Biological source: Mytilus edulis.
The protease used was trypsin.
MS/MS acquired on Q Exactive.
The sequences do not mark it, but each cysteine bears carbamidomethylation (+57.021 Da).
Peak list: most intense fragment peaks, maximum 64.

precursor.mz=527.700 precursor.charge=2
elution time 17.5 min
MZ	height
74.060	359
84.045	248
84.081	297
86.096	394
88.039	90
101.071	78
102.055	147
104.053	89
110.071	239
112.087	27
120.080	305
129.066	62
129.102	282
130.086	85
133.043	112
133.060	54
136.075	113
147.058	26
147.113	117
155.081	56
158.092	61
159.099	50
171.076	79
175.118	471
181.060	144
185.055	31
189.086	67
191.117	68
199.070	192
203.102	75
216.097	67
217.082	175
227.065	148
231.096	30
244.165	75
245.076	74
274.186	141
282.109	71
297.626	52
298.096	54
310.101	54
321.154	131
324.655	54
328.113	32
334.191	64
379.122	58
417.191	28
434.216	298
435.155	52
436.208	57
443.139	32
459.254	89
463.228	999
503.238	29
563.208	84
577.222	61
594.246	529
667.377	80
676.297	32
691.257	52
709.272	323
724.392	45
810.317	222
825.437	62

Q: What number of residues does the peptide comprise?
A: Number of residues: 8.

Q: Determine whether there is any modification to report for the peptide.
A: No modifications to list.

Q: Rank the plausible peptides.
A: {"EDTDCCVR": "99%"}

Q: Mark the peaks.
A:
594.25  y4
175.12  y1
74.06  T immonium
709.27  y5
434.22  y3
84.05  E-H2O immonium
810.32  y6
217.08  a2
227.07  b2-H2O
102.06  a1
274.19  y2
133.04  C(cam) immonium
88.04  D immonium
245.08  b2
158.09  y1-NH3
577.22  y4-NH3
691.26  y5-H2O
297.63  y4++
328.11  b3-H2O
443.14  b4-H2O
417.19  y3-NH3
112.09  R-NH3 immonium

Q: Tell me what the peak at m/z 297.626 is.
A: The signal at m/z 297.626 corresponds to y4++, namely the last 4 residues (CCVR), charge 2+.

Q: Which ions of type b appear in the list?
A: b2.

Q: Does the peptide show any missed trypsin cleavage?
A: Count: 0.